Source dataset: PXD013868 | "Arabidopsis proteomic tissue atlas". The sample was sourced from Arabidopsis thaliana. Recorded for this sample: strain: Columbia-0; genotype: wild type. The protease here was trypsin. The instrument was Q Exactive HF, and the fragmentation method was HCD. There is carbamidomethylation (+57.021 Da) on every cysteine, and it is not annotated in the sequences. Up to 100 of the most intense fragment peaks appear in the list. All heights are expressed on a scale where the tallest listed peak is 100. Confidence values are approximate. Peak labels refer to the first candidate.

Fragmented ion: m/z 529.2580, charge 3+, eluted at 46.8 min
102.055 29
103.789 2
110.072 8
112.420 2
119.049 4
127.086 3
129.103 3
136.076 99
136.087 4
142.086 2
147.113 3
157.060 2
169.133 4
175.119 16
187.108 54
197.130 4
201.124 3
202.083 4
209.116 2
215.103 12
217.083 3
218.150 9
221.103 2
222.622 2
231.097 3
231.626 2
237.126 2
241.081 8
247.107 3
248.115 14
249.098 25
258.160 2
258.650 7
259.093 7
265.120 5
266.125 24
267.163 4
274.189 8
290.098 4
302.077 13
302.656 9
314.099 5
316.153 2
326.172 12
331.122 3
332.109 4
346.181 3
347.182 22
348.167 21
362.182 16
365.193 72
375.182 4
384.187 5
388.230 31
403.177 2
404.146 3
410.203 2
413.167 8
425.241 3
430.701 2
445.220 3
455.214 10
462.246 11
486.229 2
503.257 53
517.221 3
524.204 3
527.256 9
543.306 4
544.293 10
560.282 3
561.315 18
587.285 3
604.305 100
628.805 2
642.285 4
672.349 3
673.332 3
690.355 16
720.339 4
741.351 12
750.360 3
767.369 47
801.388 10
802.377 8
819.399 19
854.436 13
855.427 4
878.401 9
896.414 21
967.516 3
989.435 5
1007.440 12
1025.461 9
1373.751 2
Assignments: [(175.119, "y1"), (274.189, "y2"), (388.230, "y3"), (503.257, "y4"), (604.305, "y5"), (302.656, "y5²⁺"), (767.369, "y6"), (384.187, "y6²⁺"), (896.414, "y7"), (1025.461, "y8"), (266.125, "b2"), (365.193, "b3"), (462.246, "b4"), (231.626, "b4²⁺"), (561.315, "b5"), (690.355, "b6"), (819.399, "b7"), (410.203, "b7²⁺"), (486.229, "y4-NH3"), (587.285, "y5-NH3"), (375.182, "y6-H2O²⁺"), (878.401, "y7-H2O"), (1007.440, "y8-H2O"), (248.115, "b2-H2O"), (249.098, "b2-NH3"), (347.182, "b3-H2O"), (348.167, "b3-NH3"), (445.220, "b4-NH3"), (222.622, "b4-H2O²⁺"), (543.306, "b5-H2O"), (544.293, "b5-NH3"), (672.349, "b6-H2O"), (673.332, "b6-NH3"), (801.388, "b7-H2O"), (802.377, "b7-NH3"), (169.133, "internal VP-CO"), (197.130, "internal VP"), (217.083, "internal TD"), (231.097, "internal EE-CO"), (237.126, "internal YT-CO"), (241.081, "internal EE-H2O"), (247.107, "internal YT-H2O"), (259.093, "internal EE"), (265.120, "internal YT"), (326.172, "internal PVE"), (331.122, "internal TDN"), (425.241, "internal VPVE"), (455.214, "internal PVEE"), (102.055, "immonium E"), (110.072, "immonium H"), (136.076, "immonium Y")]
Best candidate: QHVPVEEYTDNVR (confident, 99%)
Mods: none
Formula: C68H104N20O24
Calculated monoisotopic mass: 1584.7532 Da
Precursor error: -0.7 ppm
Cleavages seen: 11 of 12
Order not fixed by the main ion series: Q1-H2